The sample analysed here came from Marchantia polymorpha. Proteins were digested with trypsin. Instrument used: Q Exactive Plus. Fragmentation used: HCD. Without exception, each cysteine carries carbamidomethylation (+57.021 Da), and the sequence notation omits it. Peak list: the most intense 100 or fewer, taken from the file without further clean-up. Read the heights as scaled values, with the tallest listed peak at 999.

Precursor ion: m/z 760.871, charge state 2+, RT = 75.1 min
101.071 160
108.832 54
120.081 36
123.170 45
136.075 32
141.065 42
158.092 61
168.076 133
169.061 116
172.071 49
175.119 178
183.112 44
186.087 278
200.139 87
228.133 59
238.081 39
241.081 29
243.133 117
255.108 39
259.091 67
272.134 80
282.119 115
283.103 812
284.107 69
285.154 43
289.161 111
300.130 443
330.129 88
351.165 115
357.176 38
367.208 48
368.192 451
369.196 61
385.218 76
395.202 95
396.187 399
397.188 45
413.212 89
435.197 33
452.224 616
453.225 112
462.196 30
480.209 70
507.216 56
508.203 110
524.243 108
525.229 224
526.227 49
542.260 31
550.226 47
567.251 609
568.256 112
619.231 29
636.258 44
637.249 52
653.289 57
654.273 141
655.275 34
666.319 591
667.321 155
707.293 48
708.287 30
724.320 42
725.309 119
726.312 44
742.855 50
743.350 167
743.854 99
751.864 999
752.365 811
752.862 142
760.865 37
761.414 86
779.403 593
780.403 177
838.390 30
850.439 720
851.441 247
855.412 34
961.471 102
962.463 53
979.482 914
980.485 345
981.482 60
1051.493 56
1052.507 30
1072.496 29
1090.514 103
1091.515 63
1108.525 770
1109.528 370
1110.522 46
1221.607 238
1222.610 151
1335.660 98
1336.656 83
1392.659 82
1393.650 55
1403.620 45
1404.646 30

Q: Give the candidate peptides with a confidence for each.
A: QGNLEEALVDYNR
How sure: 0.99

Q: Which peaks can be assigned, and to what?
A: 751.864: p-H2O++ | 979.482: y8 | 283.103: b3-NH3 | 752.365: p-H2O++ M+1 | 1108.525: y9 | 850.439: y7 | 452.224: y3 | 567.251: y4 | 779.403: y6 | 666.319: y5 | 300.130: b3 | 396.187: b4-NH3 | 1109.528: y9 M+1 | 980.485: y8 M+1 | 186.087: b2 | 851.441: y7 M+1 | 1221.607: y10 | 525.229: b5-NH3 | 175.119: y1 | 780.403: y6 M+1 | 101.071: a1 | 667.321: y5 M+1 | 1222.610: y10 M+1 | 752.862: p-H2O++ M+2 | 654.273: b6-NH3 | 168.076: b2-H2O | 725.309: b7-NH3 | 243.133: internal LE | 169.061: b2-NH3 | 282.119: b3-H2O | 453.225: y3 M+1 | 568.256: y4 M+1 | 289.161: y2 | 524.243: b5-H2O | 1090.514: y9-H2O | 961.471: y8-H2O | 1335.660: y11 | 395.202: b4-H2O | 413.212: b4 | 330.129: internal EEA | 200.139: internal NL-CO | 1336.656: y11 M+1 | 272.134: a3 | 385.218: a4 | 284.107: b3-NH3 M+1 | 259.091: internal EE | 1091.515: y9-H2O M+1 | 158.092: a2 | 981.482: y8 M+2 | 228.133: internal NL | 653.289: b6-H2O | 172.071: internal GN | 550.226: y4-NH3 | 1110.522: y9 M+2 | 397.188: b4-NH3 M+1 | 726.312: b7-NH3 M+1 | 285.154: internal GNL | 724.320: b7-H2O | 357.176: internal NLE | 760.865: p++ | 855.412: b8 | 655.275: b6-NH3 M+1 | 435.197: y3-NH3 | 136.075: immonium Y | 542.260: b5 | 838.390: b8-NH3 | 241.081: internal EE-H2O

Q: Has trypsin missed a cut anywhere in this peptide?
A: Zero missed sites.

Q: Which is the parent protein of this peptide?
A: Cytochrome c-type biogenesis protein H TPR domain-containing protein (AXG93_2528s1230, A0A176WNM6), residues 271 to 283.